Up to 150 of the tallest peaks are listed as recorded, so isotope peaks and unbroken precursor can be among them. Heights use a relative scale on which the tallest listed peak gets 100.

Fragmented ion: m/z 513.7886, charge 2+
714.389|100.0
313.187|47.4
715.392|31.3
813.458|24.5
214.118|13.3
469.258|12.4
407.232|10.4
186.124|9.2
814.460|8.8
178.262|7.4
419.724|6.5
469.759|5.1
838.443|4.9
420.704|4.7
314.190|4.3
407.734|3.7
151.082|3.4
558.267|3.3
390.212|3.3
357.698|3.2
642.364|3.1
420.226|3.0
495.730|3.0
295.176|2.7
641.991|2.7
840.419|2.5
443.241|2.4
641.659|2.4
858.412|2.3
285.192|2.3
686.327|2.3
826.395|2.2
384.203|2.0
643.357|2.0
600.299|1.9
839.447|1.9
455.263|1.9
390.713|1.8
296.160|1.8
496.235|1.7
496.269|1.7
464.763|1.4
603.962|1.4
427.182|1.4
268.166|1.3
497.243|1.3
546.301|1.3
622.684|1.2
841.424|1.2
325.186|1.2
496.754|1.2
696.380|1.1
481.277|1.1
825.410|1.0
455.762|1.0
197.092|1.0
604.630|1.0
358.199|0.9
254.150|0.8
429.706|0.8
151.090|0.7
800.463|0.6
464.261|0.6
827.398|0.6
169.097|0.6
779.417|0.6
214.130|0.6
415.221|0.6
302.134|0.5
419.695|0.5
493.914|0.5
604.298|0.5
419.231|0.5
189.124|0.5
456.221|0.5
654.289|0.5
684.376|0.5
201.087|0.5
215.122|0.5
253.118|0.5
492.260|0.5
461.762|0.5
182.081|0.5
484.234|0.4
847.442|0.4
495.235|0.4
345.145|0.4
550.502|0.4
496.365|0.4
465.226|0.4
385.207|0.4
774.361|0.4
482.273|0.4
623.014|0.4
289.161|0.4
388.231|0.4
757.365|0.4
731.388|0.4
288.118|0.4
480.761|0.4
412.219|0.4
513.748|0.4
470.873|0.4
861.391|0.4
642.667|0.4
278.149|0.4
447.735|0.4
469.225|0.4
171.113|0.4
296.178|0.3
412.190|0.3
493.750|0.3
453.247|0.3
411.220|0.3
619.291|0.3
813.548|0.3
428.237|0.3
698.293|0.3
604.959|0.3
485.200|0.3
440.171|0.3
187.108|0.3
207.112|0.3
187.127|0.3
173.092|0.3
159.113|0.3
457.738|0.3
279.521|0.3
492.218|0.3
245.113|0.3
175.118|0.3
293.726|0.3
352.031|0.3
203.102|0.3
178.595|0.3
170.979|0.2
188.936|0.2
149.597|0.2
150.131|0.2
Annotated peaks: 169.097 -> int. PA; 175.118 -> y1; 186.124 -> a2; 187.127 -> a2+i; 197.092 -> b2-NH3; 214.118 -> b2; 215.122 -> b2+i; 268.166 -> int. VPA; 285.192 -> a3; 289.161 -> y2; 295.176 -> b3-H2O; 296.160 -> b3-NH3; 296.178 -> b3-H2O+i; 313.187 -> b3; 314.190 -> b3+i; 325.186 -> int. VPAG; 357.698 -> y7²⁺; 358.199 -> y7²⁺+i; 388.231 -> y3; 407.232 -> y8²⁺; 407.734 -> y8²⁺+i; 481.277 -> b5; 546.301 -> y5; 696.380 -> y7-H2O; 714.389 -> y7; 715.392 -> y7+i; 813.458 -> y8; 814.460 -> y8+i
Suggested sequence: NVVPAGTVNR
Posterior probability: 0.90
Could also be: none found
PTMs: none | Precursor error: +0.8 ppm | Explained intensity: 67% | Bond coverage: 6 of 9 | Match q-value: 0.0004 | Precursor neutral mass: 1025.563 Da

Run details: The sample was prepared from Homo sapiens. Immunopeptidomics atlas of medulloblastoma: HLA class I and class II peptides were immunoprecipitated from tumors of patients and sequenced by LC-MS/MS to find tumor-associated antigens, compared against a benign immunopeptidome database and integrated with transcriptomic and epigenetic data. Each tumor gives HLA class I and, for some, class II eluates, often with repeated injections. Conditions of this sample: material: brain tumor tissue; clinical group: medulloblastoma; extract: HLA class I immunoprecipitation (W6/32). The spectra come from peptides that were not subjected to protease digestion. Precursors were fragmented using CID; instrument: Orbitrap Fusion Lumos.